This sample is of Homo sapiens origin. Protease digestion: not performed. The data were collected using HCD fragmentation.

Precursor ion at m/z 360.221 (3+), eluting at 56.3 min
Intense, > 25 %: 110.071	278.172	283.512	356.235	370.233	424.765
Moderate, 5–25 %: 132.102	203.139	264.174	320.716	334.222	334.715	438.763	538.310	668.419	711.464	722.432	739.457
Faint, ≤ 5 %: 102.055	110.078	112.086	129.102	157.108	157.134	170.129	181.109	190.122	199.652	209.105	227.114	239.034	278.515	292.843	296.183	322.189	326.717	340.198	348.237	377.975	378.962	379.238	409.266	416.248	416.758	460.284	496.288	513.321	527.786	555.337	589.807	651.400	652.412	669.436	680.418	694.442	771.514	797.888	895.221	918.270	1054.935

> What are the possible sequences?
{"RRIEIAHAL": 0.99}

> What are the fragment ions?
102.055 is E immonium, 110.071 is H immonium, 112.086 is R-NH3 immonium, 132.102 is y1+, 157.108 is b2++, 181.109 is internal AH-CO, 203.139 is y2+, 209.105 is internal AH, 278.172 is b4++, 296.183 is b2-NH3+, 322.189 is y3-H2O+, 334.715 is b5++, 340.198 is y3+, 370.233 is b6++, 409.266 is b3-NH3+, 438.763 is b7++, 538.310 is b4-NH3+, 555.337 is b4+, 651.400 is b5-NH3+, 668.419 is b5+, 711.464 is a6+, 722.432 is b6-NH3+, 739.457 is b6+

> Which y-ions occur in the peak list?
y1, y2 and y3.

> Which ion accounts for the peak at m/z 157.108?
Assignment for m/z 157.108: b2++, i.e. the first 2 residues (RR), charge 2+.

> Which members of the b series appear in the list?
b2, b4, b5, b6 and b7.